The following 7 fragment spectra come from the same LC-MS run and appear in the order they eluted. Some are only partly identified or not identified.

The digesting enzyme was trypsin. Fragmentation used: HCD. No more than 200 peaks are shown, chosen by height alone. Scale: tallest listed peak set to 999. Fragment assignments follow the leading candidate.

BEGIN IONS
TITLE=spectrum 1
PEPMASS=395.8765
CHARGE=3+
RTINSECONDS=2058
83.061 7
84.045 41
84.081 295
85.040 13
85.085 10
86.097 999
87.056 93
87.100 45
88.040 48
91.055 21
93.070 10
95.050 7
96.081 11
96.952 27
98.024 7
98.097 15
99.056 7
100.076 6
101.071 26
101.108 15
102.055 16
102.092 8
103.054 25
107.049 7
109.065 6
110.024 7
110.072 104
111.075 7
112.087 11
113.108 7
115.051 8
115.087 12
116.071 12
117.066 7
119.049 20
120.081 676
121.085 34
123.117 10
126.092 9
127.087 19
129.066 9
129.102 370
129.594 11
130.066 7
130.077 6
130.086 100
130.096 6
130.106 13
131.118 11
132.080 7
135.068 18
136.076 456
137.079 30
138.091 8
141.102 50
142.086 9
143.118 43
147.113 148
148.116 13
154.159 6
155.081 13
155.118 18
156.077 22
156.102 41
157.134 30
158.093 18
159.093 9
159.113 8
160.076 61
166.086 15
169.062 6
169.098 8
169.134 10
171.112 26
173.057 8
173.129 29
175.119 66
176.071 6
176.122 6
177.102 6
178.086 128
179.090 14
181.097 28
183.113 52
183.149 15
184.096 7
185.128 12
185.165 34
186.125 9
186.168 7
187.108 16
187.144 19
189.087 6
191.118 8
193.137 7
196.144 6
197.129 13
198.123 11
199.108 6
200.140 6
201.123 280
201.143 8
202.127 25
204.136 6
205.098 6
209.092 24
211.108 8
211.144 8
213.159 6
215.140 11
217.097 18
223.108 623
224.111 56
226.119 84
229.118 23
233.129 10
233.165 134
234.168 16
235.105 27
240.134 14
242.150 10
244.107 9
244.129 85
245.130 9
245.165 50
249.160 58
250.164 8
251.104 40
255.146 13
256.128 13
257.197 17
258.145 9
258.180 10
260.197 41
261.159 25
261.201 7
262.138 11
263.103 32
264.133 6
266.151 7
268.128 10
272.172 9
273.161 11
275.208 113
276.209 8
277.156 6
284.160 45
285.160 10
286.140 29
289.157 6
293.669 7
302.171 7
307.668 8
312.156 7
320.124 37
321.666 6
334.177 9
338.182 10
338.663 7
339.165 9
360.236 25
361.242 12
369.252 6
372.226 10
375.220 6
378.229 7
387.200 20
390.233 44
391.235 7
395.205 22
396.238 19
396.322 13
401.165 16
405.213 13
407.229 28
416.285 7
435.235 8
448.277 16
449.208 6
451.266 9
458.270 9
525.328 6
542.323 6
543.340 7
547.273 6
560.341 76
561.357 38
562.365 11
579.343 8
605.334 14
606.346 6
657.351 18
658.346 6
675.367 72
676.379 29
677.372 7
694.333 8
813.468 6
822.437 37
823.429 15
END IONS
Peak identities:
86.097  imm(L/I)
120.081  imm(F)
223.108  a2
136.076  imm(Y)
129.102  y1-H2O
84.081  imm(K-NH3)
201.123  internal LD-CO
147.113  y1
233.165  internal LF-CO
275.208  y2
130.086  y1-NH3
244.129  internal DK
560.341  y5
675.367  y6
249.160  internal YL-CO
224.111  a2 isotope
88.040  imm(D)
87.100  imm(L/I) isotope
390.233  y3
143.118  internal GL-CO
251.104  b2
320.124  internal FDG
822.437  y7
121.085  imm(F) isotope
263.103  internal FD
137.079  imm(Y) isotope
286.140  internal DGL
171.112  internal GL
261.159  internal LF
202.127  internal LD-CO isotope
229.118  internal LD
657.351  y6-H2O
257.197  y2-H2O
234.168  internal LF-CO isotope
187.108  y3-NH3++
401.165  internal DGLD
101.108  imm(K)
148.116  y1 isotope
129.594  y2-NH3++
85.085  imm(K-NH3) isotope
258.180  y2-NH3
372.226  y3-H2O
245.130  internal DK isotope
276.209  y2 isotope
250.164  internal YL-CO isotope
173.057  internal DG
391.235  y3 isotope
277.156  internal YL
658.346  y6-NH3
Peptide call: SYLFDGLDKK - 95%

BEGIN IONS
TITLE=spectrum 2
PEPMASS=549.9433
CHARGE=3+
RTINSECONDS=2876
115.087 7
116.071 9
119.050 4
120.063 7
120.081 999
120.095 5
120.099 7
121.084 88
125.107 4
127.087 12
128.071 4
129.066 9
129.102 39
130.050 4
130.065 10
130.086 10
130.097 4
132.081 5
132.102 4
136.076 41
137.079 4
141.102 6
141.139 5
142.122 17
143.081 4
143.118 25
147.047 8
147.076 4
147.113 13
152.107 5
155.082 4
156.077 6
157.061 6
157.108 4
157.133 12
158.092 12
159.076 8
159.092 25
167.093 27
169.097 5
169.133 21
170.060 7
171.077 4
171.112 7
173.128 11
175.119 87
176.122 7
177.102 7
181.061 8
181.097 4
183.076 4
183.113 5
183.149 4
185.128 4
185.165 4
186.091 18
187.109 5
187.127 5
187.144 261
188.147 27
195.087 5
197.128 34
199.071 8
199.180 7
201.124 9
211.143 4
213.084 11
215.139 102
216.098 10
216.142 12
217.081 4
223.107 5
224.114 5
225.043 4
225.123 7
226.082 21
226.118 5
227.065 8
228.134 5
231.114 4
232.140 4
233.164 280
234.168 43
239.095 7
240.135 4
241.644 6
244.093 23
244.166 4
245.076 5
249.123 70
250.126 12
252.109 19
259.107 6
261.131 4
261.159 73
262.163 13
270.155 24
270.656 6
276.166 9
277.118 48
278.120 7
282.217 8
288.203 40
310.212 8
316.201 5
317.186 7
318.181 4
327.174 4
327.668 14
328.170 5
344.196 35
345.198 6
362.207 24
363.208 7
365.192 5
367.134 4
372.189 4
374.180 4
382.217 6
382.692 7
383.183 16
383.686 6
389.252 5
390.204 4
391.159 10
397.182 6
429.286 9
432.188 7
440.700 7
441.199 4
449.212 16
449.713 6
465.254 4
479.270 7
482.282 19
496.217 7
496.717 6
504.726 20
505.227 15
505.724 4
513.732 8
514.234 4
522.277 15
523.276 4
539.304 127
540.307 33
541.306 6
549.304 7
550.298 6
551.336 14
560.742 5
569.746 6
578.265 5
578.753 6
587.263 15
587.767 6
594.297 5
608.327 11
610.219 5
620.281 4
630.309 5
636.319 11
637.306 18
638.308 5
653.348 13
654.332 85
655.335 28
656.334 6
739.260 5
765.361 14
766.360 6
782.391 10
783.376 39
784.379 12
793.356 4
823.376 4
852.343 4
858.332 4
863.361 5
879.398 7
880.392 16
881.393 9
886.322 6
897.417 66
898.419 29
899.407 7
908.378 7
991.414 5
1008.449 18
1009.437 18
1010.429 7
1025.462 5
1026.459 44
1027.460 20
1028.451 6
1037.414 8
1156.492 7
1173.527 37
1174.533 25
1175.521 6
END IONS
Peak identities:
120.081  imm(F)
121.084  imm(F) isotope
175.119  y1
897.417  y6
1026.459  y7
136.076  imm(Y)
1173.527  y8
898.419  y6 isotope
1174.533  y8 isotope
504.726  y7-H2O++
1027.460  y7 isotope
482.282  y3
1009.437  y7-NH3
1008.449  y7-H2O
880.392  y6-NH3
383.183  y5-NH3++
449.212  y6++
505.227  y7-H2O++ isotope
587.263  y8++
765.361  y5-NH3
158.092  y1-NH3
782.391  y5
276.166  b2
881.393  y6-NH3 isotope
227.065  internal ED-H2O
513.732  y7++
1156.492  y8-NH3
176.122  y1 isotope
879.398  y6-H2O
440.700  y6-NH3++
587.767  y8++ isotope
449.713  y6++ isotope
766.360  y5-NH3 isotope
383.686  y5-NH3++ isotope
241.644  y3++
245.076  internal ED
465.254  y3-NH3
514.234  y7++ isotope
157.108  y1-H2O
217.081  internal ED-CO
441.199  y6-NH3++ isotope
137.079  imm(Y) isotope
505.724  y7-H2O++ 2nd isotope
Peptide call: FKKAM[+15.9949]EDYHLH[+57.0215]R - 35%

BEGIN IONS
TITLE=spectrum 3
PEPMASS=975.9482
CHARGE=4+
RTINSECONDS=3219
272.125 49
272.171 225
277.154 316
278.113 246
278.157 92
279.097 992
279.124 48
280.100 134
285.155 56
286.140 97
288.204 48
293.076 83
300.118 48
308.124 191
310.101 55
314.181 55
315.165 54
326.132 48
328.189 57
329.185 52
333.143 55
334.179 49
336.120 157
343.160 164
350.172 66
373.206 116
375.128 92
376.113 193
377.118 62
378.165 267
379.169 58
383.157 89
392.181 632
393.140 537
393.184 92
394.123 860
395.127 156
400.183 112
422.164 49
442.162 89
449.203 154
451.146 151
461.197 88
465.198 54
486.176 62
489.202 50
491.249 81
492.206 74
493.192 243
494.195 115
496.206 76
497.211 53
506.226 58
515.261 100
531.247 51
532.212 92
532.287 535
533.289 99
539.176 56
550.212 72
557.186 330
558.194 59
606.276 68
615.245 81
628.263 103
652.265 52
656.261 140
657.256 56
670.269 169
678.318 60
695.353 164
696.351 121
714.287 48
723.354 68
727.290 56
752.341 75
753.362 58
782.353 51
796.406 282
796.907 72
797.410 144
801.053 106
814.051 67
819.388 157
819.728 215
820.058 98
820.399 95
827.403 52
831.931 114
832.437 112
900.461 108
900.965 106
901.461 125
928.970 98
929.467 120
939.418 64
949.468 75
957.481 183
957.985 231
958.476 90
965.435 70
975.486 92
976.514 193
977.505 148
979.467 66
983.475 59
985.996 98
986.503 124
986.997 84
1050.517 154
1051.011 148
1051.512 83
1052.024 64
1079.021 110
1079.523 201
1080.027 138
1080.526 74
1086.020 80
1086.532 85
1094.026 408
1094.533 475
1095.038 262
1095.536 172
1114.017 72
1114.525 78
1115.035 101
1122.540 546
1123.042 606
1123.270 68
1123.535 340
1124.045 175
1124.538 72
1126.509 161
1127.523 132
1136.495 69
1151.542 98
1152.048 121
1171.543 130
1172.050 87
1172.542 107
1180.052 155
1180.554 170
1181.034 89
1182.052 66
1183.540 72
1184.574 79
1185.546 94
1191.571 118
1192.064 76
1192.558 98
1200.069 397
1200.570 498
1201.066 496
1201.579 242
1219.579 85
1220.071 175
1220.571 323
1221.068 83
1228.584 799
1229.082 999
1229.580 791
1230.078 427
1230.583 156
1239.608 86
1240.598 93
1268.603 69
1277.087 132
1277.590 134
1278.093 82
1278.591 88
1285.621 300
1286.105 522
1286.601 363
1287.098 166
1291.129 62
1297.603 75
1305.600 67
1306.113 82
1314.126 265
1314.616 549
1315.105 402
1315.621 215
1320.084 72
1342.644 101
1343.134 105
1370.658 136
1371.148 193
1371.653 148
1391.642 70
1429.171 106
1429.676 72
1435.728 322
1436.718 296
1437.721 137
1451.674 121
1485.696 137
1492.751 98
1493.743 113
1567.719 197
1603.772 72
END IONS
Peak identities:
1229.082  y22++ isotope
394.123  internal DYD
1228.584  y22++
1229.580  y22++ 2nd isotope
392.181  b3
1123.042  y20++ isotope
1122.540  y20++
393.140  internal YND
532.287  y4
1230.078  y22++ 3rd isotope
1123.535  y20++ 2nd isotope
557.186  internal YDYD
1220.571  y22-NH3++ isotope
1435.728  y13
277.154  b2
1285.621  y23++
796.406  y6
378.165  internal YDV
1314.126  y24++
493.192  internal DYDV
272.171  y2
819.728  y22+++ isotope
1079.523  y19++ isotope
1371.148  y25++ isotope
1220.071  y22-NH3++
1124.045  y20++ 3rd isotope
1180.554  y21++ isotope
670.269  b5
343.160  internal NDL
695.353  y5
1126.509  y10
819.388  y22+++
395.127  internal DYD isotope
1180.052  y21++
1050.517  y18++
1371.653  y25++ 2nd isotope
1051.011  y18++ isotope
797.410  y6 isotope
1080.027  y19++ 2nd isotope
1370.658  y25++
1277.590  y23-NH3++ isotope
1277.087  y23-NH3++
1171.543  y21-NH3++
986.503  y17++ isotope
696.351  y5 isotope
929.467  y16++ isotope
494.195  internal DYDV isotope
831.931  y15++
400.183  internal NDLG
832.437  y15++ isotope
1079.021  y19++
1172.542  y21-NH3++ 2nd isotope
1115.035  y20-NH3++ 2nd isotope
515.261  y4-NH3
533.289  y4 isotope
985.996  y17++
820.058  y22+++ 2nd isotope
928.970  y16++
286.140  internal DLG
820.399  y22+++ 3rd isotope
278.157  b2 isotope
393.184  b3 isotope
442.162  internal YDY
1278.591  y23-NH3++ 3rd isotope
1172.050  y21-NH3++ isotope
1239.608  y11
1219.579  y22-H2O++
986.997  y17++ 2nd isotope
1051.512  y18++ 2nd isotope
1221.068  y22-NH3++ 2nd isotope
1278.093  y23-NH3++ 2nd isotope
1306.113  y24-NH3++ isotope
1114.525  y20-NH3++ isotope
1080.526  y19++ 3rd isotope
492.206  internal DVYN
1114.017  y20-NH3++
1305.600  y24-NH3++
678.318  y5-NH3
558.194  internal YDYD isotope
379.169  internal YDV isotope
506.226  internal YNDL
285.155  internal LGN
315.165  internal LGGS
652.265  b5-H2O
300.118  internal PDS
Peptide call: IYDYDVYNDLGNPDSGENH[+57.0215]ARPVLGGSETYPYPR - 35%; IYDYDVYNDLGNPDSGE[+57.0215]NHARPVLGGSETYPYPR - 25%; IYDYDVYNDLGNPD[+57.0215]SGENHARPVLGGSETYPYPR - 5%
Too few site-determining ions to place the modification firmly.

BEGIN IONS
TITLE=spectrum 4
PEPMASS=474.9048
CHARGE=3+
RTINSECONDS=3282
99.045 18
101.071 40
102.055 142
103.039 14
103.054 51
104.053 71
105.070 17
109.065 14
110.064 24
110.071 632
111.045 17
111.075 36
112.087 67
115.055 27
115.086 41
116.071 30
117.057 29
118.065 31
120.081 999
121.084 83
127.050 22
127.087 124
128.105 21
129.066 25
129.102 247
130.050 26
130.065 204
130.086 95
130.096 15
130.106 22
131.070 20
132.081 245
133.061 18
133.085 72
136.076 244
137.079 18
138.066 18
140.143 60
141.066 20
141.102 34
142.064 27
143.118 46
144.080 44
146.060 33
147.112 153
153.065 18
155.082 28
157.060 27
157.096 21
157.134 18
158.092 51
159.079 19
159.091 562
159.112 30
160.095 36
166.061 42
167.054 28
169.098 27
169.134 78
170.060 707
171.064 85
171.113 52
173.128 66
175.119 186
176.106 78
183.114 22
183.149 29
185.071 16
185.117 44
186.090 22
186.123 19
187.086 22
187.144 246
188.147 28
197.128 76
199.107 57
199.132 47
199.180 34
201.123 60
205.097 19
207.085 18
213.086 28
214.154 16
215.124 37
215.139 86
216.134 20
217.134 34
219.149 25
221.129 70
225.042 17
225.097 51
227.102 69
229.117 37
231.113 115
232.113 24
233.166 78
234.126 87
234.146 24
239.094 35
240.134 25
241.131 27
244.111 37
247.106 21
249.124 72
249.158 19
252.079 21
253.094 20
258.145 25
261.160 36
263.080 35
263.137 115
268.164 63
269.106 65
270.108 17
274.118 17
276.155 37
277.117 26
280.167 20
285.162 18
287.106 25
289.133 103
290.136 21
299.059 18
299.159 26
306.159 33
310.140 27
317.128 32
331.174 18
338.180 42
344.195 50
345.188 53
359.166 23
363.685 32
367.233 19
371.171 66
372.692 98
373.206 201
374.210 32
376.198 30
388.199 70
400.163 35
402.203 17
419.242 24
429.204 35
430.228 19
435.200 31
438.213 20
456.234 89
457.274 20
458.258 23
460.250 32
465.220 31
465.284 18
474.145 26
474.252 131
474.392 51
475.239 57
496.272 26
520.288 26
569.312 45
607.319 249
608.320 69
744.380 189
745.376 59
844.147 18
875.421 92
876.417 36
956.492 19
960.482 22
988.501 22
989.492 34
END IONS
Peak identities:
120.081  imm(F)
110.071  imm(H)
159.091  imm(W)
607.319  y5
744.380  y6
263.137  y2
372.692  y6++
875.421  y7
121.084  imm(F) isotope
104.053  imm(M)
608.320  y5 isotope
112.087  imm(R-NH3)
345.188  internal STR
876.417  y7 isotope
111.075  imm(H) isotope
160.095  imm(W) isotope
429.204  y7-H2O++
306.159  a2
363.685  y6-H2O++
435.200  b3
520.288  y4
419.242  y3
988.501  y8
438.213  y7++
Peptide call: WFTLMHSTRPF - 85%

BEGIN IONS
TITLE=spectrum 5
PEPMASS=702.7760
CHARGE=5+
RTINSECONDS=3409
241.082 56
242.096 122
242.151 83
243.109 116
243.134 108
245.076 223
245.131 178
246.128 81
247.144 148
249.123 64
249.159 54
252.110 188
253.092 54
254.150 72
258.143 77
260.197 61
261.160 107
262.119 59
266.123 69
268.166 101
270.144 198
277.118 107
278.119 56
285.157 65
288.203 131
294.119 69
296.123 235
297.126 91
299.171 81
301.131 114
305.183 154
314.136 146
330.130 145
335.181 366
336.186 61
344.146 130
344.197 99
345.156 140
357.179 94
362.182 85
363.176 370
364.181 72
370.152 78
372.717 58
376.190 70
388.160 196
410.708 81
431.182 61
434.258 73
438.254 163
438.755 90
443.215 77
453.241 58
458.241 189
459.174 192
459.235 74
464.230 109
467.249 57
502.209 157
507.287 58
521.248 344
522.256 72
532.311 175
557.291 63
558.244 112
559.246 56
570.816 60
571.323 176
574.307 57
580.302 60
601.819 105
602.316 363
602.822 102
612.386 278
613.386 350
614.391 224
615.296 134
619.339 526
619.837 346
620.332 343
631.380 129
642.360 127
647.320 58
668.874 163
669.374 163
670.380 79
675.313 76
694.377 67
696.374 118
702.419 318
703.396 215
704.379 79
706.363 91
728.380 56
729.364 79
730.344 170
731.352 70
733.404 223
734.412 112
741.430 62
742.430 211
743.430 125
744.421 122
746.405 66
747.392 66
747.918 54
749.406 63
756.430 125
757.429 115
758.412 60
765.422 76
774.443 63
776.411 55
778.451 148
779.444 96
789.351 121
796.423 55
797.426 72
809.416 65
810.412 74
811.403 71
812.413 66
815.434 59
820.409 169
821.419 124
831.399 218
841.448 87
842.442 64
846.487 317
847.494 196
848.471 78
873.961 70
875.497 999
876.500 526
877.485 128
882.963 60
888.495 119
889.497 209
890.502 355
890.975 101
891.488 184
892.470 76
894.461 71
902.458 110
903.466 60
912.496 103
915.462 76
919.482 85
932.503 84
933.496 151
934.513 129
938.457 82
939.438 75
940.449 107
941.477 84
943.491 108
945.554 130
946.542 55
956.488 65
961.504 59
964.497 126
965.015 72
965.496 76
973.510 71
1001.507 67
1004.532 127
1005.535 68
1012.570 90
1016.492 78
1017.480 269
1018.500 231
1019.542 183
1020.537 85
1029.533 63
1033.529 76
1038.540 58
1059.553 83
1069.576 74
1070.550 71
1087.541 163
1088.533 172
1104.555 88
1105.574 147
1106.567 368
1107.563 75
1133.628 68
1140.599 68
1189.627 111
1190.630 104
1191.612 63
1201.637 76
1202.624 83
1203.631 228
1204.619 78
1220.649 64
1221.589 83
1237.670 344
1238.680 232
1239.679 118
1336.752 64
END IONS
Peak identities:
875.497  y8
619.339  y12++
876.500  y8 isotope
363.176  internal PAGH
619.837  y12++ isotope
1237.670  y12
1238.680  y12 isotope
270.144  b3-H2O
388.160  internal SYH
458.241  internal PFVN
571.323  internal PFVNI
532.311  y5
438.254  y8++
668.874  y13++
669.374  y13++ isotope
502.209  internal SYHN
305.183  y3
778.451  y7
631.380  y6
934.513  y18-H2O++
642.360  internal PFVNIA
964.497  b17++
789.351  b7
1239.679  y12 2nd isotope
943.491  y18++
890.975  b16++
268.166  internal VPA
344.197  internal PFV
357.179  b4-H2O
438.755  y8++ isotope
1012.570  y9
841.448  b15++
299.171  internal INA
370.152  internal SYH-H2O
1016.492  b9
443.215  b8-NH3++
258.143  y5-NH3++
675.313  b6
1069.576  y10
364.181  internal PAGH isotope
254.150  internal PGV
266.123  internal AGH
1220.649  y12-NH3
1336.752  y13
1029.533  b18-NH3++
758.412  b20+++
570.816  y11++
647.320  a6
Peptide call: SSISYHNINAK[+43.0058]LRPGVM[+15.9949]FVVPAGHPFVNIASK - 25%

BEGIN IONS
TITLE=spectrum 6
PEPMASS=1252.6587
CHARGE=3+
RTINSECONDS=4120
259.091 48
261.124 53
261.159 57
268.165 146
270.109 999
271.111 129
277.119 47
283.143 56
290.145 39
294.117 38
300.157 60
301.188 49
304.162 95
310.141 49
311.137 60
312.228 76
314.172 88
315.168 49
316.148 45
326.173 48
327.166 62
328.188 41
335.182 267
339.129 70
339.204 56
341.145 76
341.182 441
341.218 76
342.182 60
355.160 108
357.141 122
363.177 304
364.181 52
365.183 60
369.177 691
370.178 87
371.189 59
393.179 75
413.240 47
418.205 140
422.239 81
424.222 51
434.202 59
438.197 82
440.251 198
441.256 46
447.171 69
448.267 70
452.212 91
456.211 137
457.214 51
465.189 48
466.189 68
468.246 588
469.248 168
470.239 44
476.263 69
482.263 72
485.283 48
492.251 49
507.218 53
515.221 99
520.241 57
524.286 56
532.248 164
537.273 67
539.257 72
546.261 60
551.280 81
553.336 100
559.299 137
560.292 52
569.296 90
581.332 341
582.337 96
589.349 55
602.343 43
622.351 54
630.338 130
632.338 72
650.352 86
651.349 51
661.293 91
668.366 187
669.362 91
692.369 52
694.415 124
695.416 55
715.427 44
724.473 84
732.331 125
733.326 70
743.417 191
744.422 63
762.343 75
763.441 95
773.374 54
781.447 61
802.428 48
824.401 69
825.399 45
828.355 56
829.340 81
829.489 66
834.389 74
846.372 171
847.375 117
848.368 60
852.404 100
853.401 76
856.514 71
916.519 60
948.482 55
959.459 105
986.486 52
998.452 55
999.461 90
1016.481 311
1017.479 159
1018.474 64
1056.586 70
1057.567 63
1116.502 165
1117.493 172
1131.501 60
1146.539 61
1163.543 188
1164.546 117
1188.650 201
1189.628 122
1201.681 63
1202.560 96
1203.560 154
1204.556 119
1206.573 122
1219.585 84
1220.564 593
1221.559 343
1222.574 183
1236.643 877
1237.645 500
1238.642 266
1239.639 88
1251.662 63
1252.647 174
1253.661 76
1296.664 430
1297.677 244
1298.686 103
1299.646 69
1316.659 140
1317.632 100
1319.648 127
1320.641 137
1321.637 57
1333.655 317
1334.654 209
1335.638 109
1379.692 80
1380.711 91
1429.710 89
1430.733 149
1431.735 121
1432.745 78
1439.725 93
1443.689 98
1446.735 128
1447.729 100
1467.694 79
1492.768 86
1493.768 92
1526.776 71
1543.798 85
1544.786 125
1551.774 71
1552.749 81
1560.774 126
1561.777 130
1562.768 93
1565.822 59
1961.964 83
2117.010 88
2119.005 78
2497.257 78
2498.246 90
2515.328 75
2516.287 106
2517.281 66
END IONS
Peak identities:
1016.481  y9
1163.543  y10
668.366  b7
846.372  y7
532.248  y4
1017.479  y9 isotope
418.205  y3
732.331  y6
1164.546  y10 isotope
847.375  y7 isotope
959.459  y8
515.221  y4-NH3
304.162  y2
763.441  b8-H2O
661.293  y5
452.212  b5-H2O
569.296  b6
999.461  y9-NH3
2117.010  y20-NH3
650.352  b7-H2O
551.280  b6-H2O
829.340  y7-NH3
1018.474  y9 2nd isotope
1146.539  y10-NH3
781.447  b8
828.355  y7-H2O
998.452  y9-H2O
Peptide call: LSPGDVVIIPAGHPVAVSASSNLNLLAFGINAENNQ[+0.9840]R - 85%

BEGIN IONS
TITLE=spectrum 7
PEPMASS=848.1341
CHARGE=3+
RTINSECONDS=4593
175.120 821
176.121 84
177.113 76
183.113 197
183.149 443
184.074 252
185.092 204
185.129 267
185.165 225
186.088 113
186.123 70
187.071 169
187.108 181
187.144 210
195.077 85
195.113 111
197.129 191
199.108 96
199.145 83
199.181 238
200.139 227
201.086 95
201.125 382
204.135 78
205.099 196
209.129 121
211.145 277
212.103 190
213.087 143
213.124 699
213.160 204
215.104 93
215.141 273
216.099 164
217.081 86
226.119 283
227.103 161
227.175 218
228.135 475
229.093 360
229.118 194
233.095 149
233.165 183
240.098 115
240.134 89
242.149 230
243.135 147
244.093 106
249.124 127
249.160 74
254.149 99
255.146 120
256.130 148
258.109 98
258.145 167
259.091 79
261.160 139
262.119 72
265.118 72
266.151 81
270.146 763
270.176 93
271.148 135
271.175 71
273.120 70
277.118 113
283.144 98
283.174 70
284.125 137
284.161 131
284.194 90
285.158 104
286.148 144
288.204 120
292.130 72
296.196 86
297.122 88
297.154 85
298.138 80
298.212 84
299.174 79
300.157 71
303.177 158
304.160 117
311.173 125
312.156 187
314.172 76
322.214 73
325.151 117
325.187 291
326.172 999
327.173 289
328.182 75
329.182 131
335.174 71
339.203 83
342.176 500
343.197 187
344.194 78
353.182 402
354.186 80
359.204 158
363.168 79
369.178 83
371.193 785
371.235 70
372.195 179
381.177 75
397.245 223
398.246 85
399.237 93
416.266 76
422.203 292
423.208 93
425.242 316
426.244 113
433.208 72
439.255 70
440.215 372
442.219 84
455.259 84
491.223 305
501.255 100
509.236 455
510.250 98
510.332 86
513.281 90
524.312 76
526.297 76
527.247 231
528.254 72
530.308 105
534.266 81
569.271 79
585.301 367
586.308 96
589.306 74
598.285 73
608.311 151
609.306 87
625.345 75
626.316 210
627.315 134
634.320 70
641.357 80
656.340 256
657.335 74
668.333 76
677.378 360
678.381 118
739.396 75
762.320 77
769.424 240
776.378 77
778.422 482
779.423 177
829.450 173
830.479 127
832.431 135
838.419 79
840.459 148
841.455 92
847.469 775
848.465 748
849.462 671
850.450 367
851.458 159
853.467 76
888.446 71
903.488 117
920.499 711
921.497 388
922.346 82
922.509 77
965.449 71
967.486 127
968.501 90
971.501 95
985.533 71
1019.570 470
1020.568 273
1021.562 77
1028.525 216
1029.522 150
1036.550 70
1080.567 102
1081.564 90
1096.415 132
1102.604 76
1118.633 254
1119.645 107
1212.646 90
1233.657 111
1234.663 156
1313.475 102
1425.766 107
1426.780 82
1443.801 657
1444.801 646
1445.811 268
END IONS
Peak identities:
175.120  y1
847.469  precursor+++
342.176  y3-NH3
585.301  y5
656.340  y6
769.424  y7
1028.525  y10
205.099  a2
359.204  y3
1029.522  y10 isotope
233.095  b2
840.459  y8
255.146  y2-NH3
586.308  y5 isotope
971.501  y9
841.455  y8 isotope
1212.646  y12
176.121  y1 isotope
1102.604  b11
985.533  b10-H2O
Peptide call: TMFGIAVVPSVLLALGMAIAPESPR selected as M+2 - 70%